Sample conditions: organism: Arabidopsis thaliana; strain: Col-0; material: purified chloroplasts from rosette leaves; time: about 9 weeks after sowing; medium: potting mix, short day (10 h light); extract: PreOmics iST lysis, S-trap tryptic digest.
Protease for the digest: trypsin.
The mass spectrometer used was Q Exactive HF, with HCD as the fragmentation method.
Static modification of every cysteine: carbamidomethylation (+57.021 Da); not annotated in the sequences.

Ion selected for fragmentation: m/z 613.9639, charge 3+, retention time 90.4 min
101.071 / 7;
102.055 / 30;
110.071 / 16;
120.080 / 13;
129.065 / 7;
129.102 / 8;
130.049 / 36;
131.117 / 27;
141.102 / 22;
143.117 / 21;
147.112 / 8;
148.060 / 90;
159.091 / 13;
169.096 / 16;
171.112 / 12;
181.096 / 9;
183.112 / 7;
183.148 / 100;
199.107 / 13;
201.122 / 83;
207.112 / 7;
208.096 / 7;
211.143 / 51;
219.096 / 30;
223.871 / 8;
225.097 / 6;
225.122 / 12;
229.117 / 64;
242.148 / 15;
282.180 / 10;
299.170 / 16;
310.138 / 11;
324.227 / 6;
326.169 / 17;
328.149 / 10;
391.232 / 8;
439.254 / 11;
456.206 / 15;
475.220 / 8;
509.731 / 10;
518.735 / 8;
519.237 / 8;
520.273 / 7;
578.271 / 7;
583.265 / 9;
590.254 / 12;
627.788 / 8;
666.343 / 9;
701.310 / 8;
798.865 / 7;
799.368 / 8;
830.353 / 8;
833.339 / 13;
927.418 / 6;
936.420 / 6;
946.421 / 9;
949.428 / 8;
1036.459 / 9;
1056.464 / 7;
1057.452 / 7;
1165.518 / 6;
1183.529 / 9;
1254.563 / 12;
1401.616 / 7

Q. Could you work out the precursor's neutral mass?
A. Take the m/z, subtract 1.00728, multiply what remains by 3, and you get 1838.870 Da.

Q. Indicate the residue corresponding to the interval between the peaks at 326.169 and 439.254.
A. Measured gap 113.085 versus residue mass 113.084: a match to leucine or isoleucine (L/I).

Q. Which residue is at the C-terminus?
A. Glutamate [E].

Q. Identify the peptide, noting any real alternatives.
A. VEPLPTEQLNEHSFAE (99%)

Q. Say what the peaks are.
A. 101.071 Imm-Q, 102.055 Imm-E, 110.071 Imm-H, 120.080 Imm-F, 130.049 y(1)-18, 148.060 y(1), 201.122 a(2), 219.096 y(2), 229.117 b(2), 310.138 internal PTE-18, 326.169 b(3), 328.149 internal PTE, 439.254 b(4), 456.206 internal PTEQ, 590.254 y(5), 666.343 internal PLPTEQ, 701.310 y(12)^2, 833.339 y(7), 946.421 y(8), 1056.464 y(9)-18, 1057.452 y(9)-17, 1401.616 y(12)

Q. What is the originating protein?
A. Similarity to ribosomal protein 30S subunit (Q9FLV3, Arabidopsis thaliana), residues 350 to 365; it is shared, with other genes numbering 1.

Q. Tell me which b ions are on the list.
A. b2, b3 and b4.